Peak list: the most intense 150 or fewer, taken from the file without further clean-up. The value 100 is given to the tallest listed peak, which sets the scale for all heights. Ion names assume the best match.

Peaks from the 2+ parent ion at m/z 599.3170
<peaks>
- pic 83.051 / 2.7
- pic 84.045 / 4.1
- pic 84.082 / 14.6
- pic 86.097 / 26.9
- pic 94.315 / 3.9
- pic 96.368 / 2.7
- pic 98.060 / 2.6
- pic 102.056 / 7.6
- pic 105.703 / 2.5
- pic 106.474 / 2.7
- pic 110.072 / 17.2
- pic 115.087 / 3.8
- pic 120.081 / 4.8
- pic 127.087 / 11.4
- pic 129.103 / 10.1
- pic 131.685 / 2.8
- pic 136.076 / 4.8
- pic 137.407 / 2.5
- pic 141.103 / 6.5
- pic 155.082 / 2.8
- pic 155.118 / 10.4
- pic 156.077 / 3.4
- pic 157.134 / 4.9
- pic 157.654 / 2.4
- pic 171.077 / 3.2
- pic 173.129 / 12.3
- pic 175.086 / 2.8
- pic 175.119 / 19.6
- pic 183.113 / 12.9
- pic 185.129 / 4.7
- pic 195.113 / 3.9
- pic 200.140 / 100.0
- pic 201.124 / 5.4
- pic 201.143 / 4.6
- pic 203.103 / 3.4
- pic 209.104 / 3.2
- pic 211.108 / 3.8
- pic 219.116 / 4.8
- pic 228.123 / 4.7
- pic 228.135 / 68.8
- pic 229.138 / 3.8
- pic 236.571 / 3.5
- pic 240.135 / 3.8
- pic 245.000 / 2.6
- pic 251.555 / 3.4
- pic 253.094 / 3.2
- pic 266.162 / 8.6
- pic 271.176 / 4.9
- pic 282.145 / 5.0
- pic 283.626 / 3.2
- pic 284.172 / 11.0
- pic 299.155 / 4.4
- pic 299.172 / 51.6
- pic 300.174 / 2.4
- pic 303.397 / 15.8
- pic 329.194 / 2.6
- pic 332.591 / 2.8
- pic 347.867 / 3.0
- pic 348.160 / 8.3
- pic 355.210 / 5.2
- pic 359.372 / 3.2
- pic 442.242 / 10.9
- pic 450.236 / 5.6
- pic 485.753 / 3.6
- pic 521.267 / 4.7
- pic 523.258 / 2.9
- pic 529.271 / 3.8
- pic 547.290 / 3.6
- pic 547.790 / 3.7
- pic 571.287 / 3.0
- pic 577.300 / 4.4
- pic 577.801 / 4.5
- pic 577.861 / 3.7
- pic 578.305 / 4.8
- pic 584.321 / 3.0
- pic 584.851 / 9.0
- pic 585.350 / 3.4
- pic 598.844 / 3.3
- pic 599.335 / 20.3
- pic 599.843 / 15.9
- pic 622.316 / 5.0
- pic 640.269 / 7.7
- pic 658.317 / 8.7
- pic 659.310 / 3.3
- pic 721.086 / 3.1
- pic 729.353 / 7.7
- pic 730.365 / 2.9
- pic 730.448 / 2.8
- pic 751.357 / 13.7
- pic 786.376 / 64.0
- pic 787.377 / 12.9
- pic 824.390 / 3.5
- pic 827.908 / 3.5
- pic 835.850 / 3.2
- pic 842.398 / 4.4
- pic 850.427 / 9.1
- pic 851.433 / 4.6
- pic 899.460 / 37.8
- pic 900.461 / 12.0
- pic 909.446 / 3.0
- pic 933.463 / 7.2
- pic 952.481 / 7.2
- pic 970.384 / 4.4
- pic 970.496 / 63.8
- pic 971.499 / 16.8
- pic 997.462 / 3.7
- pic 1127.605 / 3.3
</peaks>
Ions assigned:
284.172  y2
355.210  y3
442.242  y4
571.287  y5
658.317  y6
729.353  y7
786.376  y8
899.460  y9
450.236  y9++
970.496  y10
485.753  y10++
228.135  b2
299.172  b3
129.103  y1-H2O
266.162  y2-H2O
952.481  y10-H2O
211.108  b2-NH3
282.145  b3-NH3
200.140  a2
271.176  a3
157.134  internal IA-CO
185.129  internal IA
209.104  internal AH
84.045  Imm-E-H2O
84.082  Imm-K-NH3
86.097  Imm-L/I
102.056  Imm-E
110.072  Imm-H
201.143  a2 isotope
229.138  b2 isotope
300.174  b3 isotope
787.377  y8 isotope
900.461  y9 isotope
971.499  y10 isotope
Proposed sequence: NIALGASESAHK (confident)
PTMs: none
Molecular formula: C50H84N16O18
Bonds covered: 9 of 11
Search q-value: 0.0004
Source protein: Small ribosomal subunit protein uS7 (rps7, Q6LXI3)
Protein positions: 136-147
Species: Methanococcus maripaludis
Observed mass: 1196.619 Da

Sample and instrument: Sample: Methanococcus maripaludis. The peptides result from digestion with trypsin. Setup: Q Exactive, HCD.